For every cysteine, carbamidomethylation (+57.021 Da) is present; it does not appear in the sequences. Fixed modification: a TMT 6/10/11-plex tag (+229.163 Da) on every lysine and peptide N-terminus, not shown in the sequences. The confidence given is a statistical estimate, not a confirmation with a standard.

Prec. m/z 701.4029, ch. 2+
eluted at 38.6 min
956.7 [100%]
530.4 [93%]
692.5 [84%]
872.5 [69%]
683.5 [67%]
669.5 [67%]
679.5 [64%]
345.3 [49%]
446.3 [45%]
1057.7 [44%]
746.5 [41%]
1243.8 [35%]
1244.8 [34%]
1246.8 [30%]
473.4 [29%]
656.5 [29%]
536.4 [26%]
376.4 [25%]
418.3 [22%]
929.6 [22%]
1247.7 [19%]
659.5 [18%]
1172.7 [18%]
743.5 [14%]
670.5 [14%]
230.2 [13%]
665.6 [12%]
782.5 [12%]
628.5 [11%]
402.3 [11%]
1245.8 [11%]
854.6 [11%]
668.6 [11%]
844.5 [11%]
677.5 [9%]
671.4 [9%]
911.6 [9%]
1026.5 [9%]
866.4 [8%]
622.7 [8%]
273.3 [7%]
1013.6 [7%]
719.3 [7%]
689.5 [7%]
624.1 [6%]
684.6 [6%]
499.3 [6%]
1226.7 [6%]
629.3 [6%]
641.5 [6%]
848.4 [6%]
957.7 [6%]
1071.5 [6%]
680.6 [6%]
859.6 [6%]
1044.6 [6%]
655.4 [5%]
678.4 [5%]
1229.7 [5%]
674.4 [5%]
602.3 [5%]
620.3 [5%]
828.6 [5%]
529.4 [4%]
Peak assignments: 376.4 (y(1)), 473.4 (y(2)), 530.4 (y(3)), 659.5 (y(4)), 746.5 (y(5)), 859.6 (y(6)), 956.7 (y(7)), 1057.7 (y(8)), 529.4 (y(8)++), 345.3 (b(1)), 446.3 (b(2)), 656.5 (b(4)), 743.5 (b(5)), 872.5 (b(6)), 929.6 (b(7)), 641.5 (y(4)-H2O), 854.6 (b(6)-H2O), 911.6 (b(7)-H2O), 418.3 (a(2)), 628.5 (a(4)), 844.5 (a(6)), 692.5 (parent-H2O++), 957.7 (y(7) M+1)
Ranked matches:
- DTPISEGPK - 99%
Modified residues: only the fixed ones | Theoretical neutral mass: 1400.7917 Da | Matched intensity: 55% | Bond coverage: 8 of 8 | Neutral mass: 1400.791 Da

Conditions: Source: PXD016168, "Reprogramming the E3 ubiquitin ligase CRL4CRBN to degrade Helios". The biological source of the sample is Homo sapiens. Sample conditions: run type: fraction series; strain: Jurkat; material: cells; health: T-cell acute lymphoblastic leukemia cell line; time: 4 hours; tmt channels: vehicle (DMSO) x3, ALV1 1 µM, ALV2 1 µM; fraction: 12. Proteins were digested with trypsin. Measured on Orbitrap Fusion Lumos (CID). Fragment masses are of low resolution, good to about 0.5 m/z.